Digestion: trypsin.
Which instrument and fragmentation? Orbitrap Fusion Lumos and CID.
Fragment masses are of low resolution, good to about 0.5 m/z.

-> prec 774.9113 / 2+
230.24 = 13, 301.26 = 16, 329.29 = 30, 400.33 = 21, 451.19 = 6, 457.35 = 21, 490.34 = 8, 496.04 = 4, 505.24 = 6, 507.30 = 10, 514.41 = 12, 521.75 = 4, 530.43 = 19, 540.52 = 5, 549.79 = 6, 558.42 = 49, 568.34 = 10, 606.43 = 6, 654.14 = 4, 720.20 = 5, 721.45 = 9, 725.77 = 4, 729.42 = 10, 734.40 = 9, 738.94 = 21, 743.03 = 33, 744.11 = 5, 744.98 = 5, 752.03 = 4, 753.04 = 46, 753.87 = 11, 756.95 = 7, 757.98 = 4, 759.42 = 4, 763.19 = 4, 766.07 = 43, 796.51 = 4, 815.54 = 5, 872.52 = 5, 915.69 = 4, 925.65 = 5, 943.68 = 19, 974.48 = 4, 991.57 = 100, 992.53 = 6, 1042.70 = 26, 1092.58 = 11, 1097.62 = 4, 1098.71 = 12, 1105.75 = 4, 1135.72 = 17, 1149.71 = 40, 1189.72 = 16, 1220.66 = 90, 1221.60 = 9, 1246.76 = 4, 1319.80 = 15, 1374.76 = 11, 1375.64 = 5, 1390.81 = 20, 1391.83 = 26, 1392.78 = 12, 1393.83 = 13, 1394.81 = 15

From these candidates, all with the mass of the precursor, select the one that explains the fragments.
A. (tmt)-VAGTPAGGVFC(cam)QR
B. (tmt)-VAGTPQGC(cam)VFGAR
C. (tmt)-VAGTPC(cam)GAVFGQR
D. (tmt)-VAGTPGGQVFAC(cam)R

(tmt)-VAGTPC(cam)GAVFGQR, candidate C. Number of matched b and y ions: 12 for A, 13 for B, 19 for C and 10 for D.

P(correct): 0.99
Assignments: [(991.57, "y9"), (1220.66, "y12"), (558.42, "b4"), (766.07, "precursor-H2O 2+"), (1149.71, "y11"), (329.29, "b1"), (1042.70, "b9"), (400.33, "b2"), (457.35, "b3"), (530.43, "a4"), (943.68, "b8"), (301.26, "a1"), (1189.72, "b10"), (1374.76, "b12"), (1092.58, "y10"), (507.30, "y4"), (734.40, "y7"), (1221.60, "y12 iso1"), (490.34, "y4-NH3"), (992.53, "y9 iso1"), (606.43, "y5"), (815.54, "b6"), (872.52, "b7"), (1375.64, "b12 iso1"), (925.65, "b8-H2O"), (540.52, "b4-H2O"), (1246.76, "b11"), (974.48, "y9-NH3")]